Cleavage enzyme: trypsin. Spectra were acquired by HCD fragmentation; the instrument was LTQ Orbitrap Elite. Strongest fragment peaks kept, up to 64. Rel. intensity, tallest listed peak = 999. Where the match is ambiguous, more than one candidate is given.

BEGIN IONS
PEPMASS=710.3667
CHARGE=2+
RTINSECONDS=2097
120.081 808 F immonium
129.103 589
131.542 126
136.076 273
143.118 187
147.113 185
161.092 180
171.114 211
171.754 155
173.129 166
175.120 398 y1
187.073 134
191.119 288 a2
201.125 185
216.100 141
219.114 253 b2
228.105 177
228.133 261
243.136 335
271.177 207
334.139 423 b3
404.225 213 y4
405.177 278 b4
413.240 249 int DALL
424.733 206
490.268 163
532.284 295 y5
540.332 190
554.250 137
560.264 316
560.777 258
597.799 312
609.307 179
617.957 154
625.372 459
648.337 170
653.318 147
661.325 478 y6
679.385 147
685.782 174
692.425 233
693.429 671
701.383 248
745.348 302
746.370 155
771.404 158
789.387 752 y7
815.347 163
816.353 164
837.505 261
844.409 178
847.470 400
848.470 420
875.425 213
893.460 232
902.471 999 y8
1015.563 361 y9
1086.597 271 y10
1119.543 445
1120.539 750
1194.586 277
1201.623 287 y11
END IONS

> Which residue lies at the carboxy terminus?
It is arginine (R).

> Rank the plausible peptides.
AFDALLQEQGATR
Confidence in the match: 0.99